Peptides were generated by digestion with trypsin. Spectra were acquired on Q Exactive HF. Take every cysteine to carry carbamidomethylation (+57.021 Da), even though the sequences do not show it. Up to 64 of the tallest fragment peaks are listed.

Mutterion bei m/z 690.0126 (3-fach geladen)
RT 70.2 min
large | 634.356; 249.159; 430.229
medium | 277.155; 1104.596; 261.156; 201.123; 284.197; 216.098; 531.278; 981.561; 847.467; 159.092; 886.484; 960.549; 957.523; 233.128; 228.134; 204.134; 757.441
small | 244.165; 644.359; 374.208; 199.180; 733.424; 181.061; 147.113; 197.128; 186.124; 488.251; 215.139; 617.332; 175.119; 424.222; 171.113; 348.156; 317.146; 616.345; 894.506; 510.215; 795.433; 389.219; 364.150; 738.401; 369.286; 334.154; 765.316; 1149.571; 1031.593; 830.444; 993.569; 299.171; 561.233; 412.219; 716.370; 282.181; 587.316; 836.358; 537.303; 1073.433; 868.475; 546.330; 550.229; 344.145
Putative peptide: SQTDFWANSAINVPYLNK (confidence 99%)
Molecular formula: C94H138N24O29
Mass error: +4.7 ppm
Matched intensity: 34%
Backbone bonds with an ion: 12 of 17
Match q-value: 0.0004
Precursor neutral mass: 2067.016 Da
Order not shown by the fragments: S1-Q2, D4-W6, N8-S9, Y15-L16
Identified fragments: 147.11 -> y1, 261.16 -> y2, 537.30 -> y4, 634.36 -> y5, 733.42 -> y6, 847.47 -> y7, 960.55 -> y8, 1031.59 -> y9, 216.10 -> b2, 317.15 -> b3, 765.32 -> b6, 836.36 -> b7, 617.33 -> y5-NH3, 830.44 -> y7-NH3, 561.23 -> b5-H2O, 299.17 -> internal-AIN, 364.15 -> internal-TDF, 374.21 -> internal-PYL, 488.25 -> internal-PYLN, 550.23 -> internal-TDFW, 159.09 -> Imm-W